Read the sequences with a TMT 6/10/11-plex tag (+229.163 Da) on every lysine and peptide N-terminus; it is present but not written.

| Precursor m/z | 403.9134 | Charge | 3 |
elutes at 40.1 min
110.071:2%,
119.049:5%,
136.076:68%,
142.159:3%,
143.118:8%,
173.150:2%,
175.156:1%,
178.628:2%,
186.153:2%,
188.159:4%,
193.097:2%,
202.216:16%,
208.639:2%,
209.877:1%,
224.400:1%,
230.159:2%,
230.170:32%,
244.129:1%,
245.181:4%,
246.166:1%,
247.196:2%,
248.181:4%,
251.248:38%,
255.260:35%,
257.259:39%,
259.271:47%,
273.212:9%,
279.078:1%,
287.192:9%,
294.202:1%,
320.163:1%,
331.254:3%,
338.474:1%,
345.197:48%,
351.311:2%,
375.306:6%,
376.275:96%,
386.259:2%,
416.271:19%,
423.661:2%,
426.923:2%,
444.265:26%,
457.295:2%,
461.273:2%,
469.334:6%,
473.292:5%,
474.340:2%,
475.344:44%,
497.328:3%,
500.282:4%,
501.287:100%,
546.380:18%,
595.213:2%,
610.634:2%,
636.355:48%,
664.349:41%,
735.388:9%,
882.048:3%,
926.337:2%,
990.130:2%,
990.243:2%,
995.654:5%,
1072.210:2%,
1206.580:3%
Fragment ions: y_1 (376.275), y_2 (475.344), y_3 (546.380), b_1 (345.197), b_2 (444.265), b_3 (501.287), b_4 (664.349), b_5 (735.388), a_2 (416.271), a_3 (473.292), a_4 (636.355), int. VGY (320.163), Y immonium (136.076), whole tag (230.170)
Hits:
- DVGYAVK 99%
Mods: only the fixed ones | Theoretical neutral mass: 1208.7171 Da | Backbone bonds with an ion: 6 of 6 | Organism: Pisum sativum | Observed mass: 1208.718 Da

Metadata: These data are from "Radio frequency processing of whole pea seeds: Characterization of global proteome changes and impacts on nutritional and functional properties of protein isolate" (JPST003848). Sample species: Lathyrus oleraceus subsp. oleraceus. Sample details: material: seed protein isolate. Digestion protease: trypsin. Tandem mass spectra were obtained on Q Exactive.